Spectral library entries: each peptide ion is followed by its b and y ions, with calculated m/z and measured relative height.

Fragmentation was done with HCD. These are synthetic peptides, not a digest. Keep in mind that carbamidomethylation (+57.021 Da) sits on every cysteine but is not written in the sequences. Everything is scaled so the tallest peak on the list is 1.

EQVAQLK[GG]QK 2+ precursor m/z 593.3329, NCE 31
	mass_to_charge:147.113; relInt:0.08; ion:y1
	mass_to_charge:258.108; relInt:0.62; ion:b2
	mass_to_charge:275.171; relInt:0.12; ion:y2
	mass_to_charge:357.177; relInt:0.14; ion:b3
	mass_to_charge:379.730; relInt:0.02; ion:y5++
	mass_to_charge:415.248; relInt:0.06; ion:y6++
	mass_to_charge:428.214; relInt:0.03; ion:b4
	mass_to_charge:464.782; relInt:0.06; ion:y7++
	mass_to_charge:517.309; relInt:0.45; ion:y3
	mass_to_charge:556.273; relInt:0.01; ion:b5
	mass_to_charge:630.393; relInt:0.50; ion:y4
	mass_to_charge:669.357; relInt:0.02; ion:b6
	mass_to_charge:758.452; relInt:0.40; ion:y5
	mass_to_charge:829.489; relInt:1.00; ion:y6
	mass_to_charge:928.557; relInt:0.61; ion:y7

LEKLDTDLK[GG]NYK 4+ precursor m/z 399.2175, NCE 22
	mass_to_charge:147.113; relInt:0.37; ion:y1
	mass_to_charge:212.613; relInt:0.02; ion:y3++
	mass_to_charge:243.134; relInt:0.39; ion:b2
	mass_to_charge:300.174; relInt:0.20; ion:b5++
	mass_to_charge:310.176; relInt:0.46; ion:y2
	mass_to_charge:332.510; relInt:0.02; ion:y7+++
	mass_to_charge:350.697; relInt:0.05; ion:b6++
	mass_to_charge:390.224; relInt:0.54; ion:y5++
	mass_to_charge:390.884; relInt:0.19; ion:b9+++
	mass_to_charge:408.211; relInt:0.97; ion:b7++
	mass_to_charge:424.219; relInt:1.00; ion:y3
	mass_to_charge:428.898; relInt:0.05; ion:b10+++
	mass_to_charge:447.738; relInt:0.13; ion:y6++
	mass_to_charge:451.245; relInt:0.26; ion:y10+++
	mass_to_charge:464.753; relInt:0.21; ion:b8++
	mass_to_charge:483.252; relInt:0.05; ion:b11+++
	mass_to_charge:484.313; relInt:0.04; ion:b4
	mass_to_charge:498.261; relInt:0.24; ion:y7++
	mass_to_charge:555.775; relInt:0.12; ion:y8++
	mass_to_charge:585.822; relInt:0.06; ion:b9++
	mass_to_charge:599.340; relInt:0.20; ion:b5
	mass_to_charge:612.317; relInt:0.09; ion:y9++
	mass_to_charge:666.357; relInt:0.31; ion:y4
	mass_to_charge:676.364; relInt:0.04; ion:y10++
	mass_to_charge:700.388; relInt:0.03; ion:b6
	mass_to_charge:779.441; relInt:0.07; ion:y5
	mass_to_charge:815.415; relInt:0.41; ion:b7
	mass_to_charge:894.468; relInt:0.03; ion:y6
	mass_to_charge:928.499; relInt:0.05; ion:b8

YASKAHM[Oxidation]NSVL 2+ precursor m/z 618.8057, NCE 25
	mass_to_charge:132.102; relInt:0.01; ion:y1
	mass_to_charge:231.170; relInt:0.06; ion:y2
	mass_to_charge:235.108; relInt:0.16; ion:b2
	mass_to_charge:322.140; relInt:0.04; ion:b3
	mass_to_charge:432.245; relInt:0.01; ion:y4
	mass_to_charge:450.235; relInt:0.02; ion:b4
	mass_to_charge:458.239; relInt:0.01; ion:y8++
	mass_to_charge:460.208; relInt:0.09; ion:b8++
	mass_to_charge:501.755; relInt:0.16; ion:y9++
	mass_to_charge:503.724; relInt:0.48; ion:b9++
	mass_to_charge:521.272; relInt:0.12; ion:b5
	mass_to_charge:537.274; relInt:0.06; ion:y10++
	mass_to_charge:553.258; relInt:1.00; ion:b10++
	mass_to_charge:579.281; relInt:0.05; ion:y5
	mass_to_charge:658.331; relInt:0.09; ion:b6
	mass_to_charge:716.340; relInt:0.05; ion:y6
	mass_to_charge:787.377; relInt:0.05; ion:y7
	mass_to_charge:805.366; relInt:0.05; ion:b7
	mass_to_charge:915.472; relInt:0.03; ion:y8
	mass_to_charge:919.409; relInt:0.02; ion:b8
	mass_to_charge:1002.504; relInt:0.12; ion:y9
	mass_to_charge:1006.441; relInt:0.05; ion:b9
	mass_to_charge:1073.541; relInt:0.02; ion:y10
	mass_to_charge:1105.510; relInt:0.02; ion:b10

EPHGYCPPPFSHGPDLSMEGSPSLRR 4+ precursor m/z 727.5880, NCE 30
	mass_to_charge:175.119; relInt:0.13; ion:y1
	mass_to_charge:227.103; relInt:0.25; ion:b2
	mass_to_charge:314.698; relInt:0.04; ion:y5++
	mass_to_charge:364.162; relInt:0.06; ion:b3
	mass_to_charge:372.642; relInt:0.02; ion:b6++
	mass_to_charge:386.725; relInt:0.15; ion:y7++
	mass_to_charge:421.169; relInt:0.13; ion:b7++
	mass_to_charge:469.695; relInt:0.08; ion:b8++
	mass_to_charge:546.939; relInt:0.25; ion:y15+++
	mass_to_charge:560.282; relInt:0.02; ion:y10++
	mass_to_charge:575.949; relInt:0.11; ion:y16+++
	mass_to_charge:584.246; relInt:0.02; ion:b5
	mass_to_charge:616.824; relInt:0.28; ion:y11++
	mass_to_charge:628.389; relInt:0.04; ion:y5
	mass_to_charge:635.271; relInt:0.06; ion:b11++
	mass_to_charge:657.323; relInt:0.09; ion:y18+++
	mass_to_charge:674.338; relInt:0.09; ion:y12++
	mass_to_charge:689.674; relInt:0.42; ion:y19+++
	mass_to_charge:722.025; relInt:0.70; ion:y20+++
	mass_to_charge:722.864; relInt:0.47; ion:y13++
	mass_to_charge:744.277; relInt:0.09; ion:b6
	mass_to_charge:751.375; relInt:1.00; ion:y14++
	mass_to_charge:772.442; relInt:0.04; ion:y7
	mass_to_charge:775.369; relInt:0.17; ion:y21+++
	mass_to_charge:819.904; relInt:0.26; ion:y15++
	mass_to_charge:848.730; relInt:0.06; ion:y23+++
	mass_to_charge:863.420; relInt:0.28; ion:y16++
	mass_to_charge:894.416; relInt:0.11; ion:y24+++
	mass_to_charge:936.955; relInt:0.19; ion:y17++
	mass_to_charge:938.410; relInt:0.04; ion:b17++
	mass_to_charge:985.481; relInt:0.45; ion:y18++
	mass_to_charge:1034.007; relInt:0.23; ion:y19++
	mass_to_charge:1082.534; relInt:0.28; ion:y20++
	mass_to_charge:1232.642; relInt:0.04; ion:y11

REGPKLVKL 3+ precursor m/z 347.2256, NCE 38
	mass_to_charge:132.102; relInt:0.18; ion:y1
	mass_to_charge:260.197; relInt:0.22; ion:y2
	mass_to_charge:284.664; relInt:0.04; ion:b5++
	mass_to_charge:286.151; relInt:0.23; ion:b2
	mass_to_charge:341.206; relInt:0.23; ion:b6++
	mass_to_charge:343.172; relInt:1.00; ion:b3
	mass_to_charge:359.265; relInt:0.04; ion:y3
	mass_to_charge:390.740; relInt:0.03; ion:b7++
	mass_to_charge:440.225; relInt:0.16; ion:b4
	mass_to_charge:472.349; relInt:0.01; ion:y4
	mass_to_charge:568.320; relInt:0.57; ion:b5
	mass_to_charge:681.404; relInt:0.14; ion:b6
	mass_to_charge:780.473; relInt:0.03; ion:b7